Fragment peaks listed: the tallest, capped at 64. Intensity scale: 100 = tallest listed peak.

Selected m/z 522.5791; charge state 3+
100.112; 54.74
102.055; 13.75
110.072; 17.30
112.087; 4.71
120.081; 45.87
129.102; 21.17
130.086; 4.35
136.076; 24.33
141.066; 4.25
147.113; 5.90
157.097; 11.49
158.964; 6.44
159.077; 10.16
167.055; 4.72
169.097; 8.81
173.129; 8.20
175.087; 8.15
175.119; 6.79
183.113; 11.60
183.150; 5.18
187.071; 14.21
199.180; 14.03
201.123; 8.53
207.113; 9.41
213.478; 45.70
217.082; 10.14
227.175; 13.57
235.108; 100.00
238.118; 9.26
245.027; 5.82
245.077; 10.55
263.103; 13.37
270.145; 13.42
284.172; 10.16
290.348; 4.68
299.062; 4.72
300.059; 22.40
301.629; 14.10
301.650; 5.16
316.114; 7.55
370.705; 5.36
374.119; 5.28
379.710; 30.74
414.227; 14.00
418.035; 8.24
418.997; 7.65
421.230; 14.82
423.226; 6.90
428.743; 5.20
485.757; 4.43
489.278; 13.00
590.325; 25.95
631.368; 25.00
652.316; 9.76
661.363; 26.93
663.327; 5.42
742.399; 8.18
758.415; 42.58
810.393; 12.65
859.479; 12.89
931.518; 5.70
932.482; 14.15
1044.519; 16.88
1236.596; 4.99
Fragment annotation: 102.055 [immonium E], 110.072 [immonium H], 120.081 [immonium F], 129.102 [y(1)-18], 130.086 [y(1)-17], 147.113 [y(1)], 235.108 [a(2)], 263.103 [b(2)], 284.172 [y(2)], 316.114 [int ADE], 374.119 [int DEE], 421.230 [y(3)], 485.757 [y(8)-18^2+], 631.368 [y(5)], 652.316 [y(11)^2+], 742.399 [y(6)-18], 859.479 [y(7)]
Sequences that fit: {"DFADEEVEPIHHK": 0.99}
Mods: none | Molecular formula: C69H100N18O24 | Calculated monoisotopic mass: 1564.7158 Da | Share of listed intensity explained: 34% | Protein match: Secretogranin-1 (chgb.S, A0A1L8G1P6) | Protein positions: 154-166 | Protein's organism: Xenopus laevis

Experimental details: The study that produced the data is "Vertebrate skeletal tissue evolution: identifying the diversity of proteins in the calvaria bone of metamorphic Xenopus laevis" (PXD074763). The analysed material came from Xenopus laevis. Conditions of this sample: material: calvaria bone (frontoparietal); time: stage NF60 (metamorphic tadpole). Digest: trypsin. Spectra were acquired on Q Exactive HF-X. Peaks come from MaxQuant's processed lists, in which most multiply charged fragments are given as 1+.